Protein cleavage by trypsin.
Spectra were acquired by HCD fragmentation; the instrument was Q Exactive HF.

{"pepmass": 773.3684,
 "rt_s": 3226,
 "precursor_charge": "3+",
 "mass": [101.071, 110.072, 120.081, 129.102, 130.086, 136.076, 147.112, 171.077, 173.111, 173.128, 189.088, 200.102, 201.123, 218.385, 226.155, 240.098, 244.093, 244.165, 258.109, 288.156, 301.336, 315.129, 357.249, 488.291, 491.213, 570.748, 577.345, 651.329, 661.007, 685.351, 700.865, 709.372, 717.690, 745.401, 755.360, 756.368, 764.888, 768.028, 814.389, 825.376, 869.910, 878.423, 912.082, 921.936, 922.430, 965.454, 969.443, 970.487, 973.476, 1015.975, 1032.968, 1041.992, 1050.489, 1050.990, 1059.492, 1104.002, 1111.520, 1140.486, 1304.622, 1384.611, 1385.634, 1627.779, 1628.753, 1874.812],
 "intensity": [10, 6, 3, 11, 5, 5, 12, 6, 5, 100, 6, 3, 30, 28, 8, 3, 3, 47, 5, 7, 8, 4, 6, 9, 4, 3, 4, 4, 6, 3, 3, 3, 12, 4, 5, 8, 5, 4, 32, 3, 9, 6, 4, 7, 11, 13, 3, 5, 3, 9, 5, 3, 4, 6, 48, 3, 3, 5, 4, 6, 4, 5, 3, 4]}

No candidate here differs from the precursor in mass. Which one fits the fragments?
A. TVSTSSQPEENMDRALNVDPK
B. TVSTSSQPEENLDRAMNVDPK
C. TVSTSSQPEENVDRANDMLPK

Best fit: C

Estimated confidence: 0.99
Identified fragments: y1 = 147.112; y2 = 244.165; y3 = 357.249; y4 = 488.291; y14 = 1627.779; y14++ = 814.389; y15++ = 878.423; y16++ = 921.936; y17++ = 965.454; y18++ = 1015.975; y19++ = 1059.492; b2 = 201.123; b3 = 288.156; y1-H2O = 129.102; y1-NH3 = 130.086; y2-H2O = 226.155; y15-NH3++ = 869.910; y19-H2O++ = 1050.489; a2 = 173.128; ST-H2O internal = 171.077; ST internal = 189.088; EN internal = 244.093; imm Q = 101.071; y16++ iso1 = 922.430; y19-H2O++ iso1 = 1050.990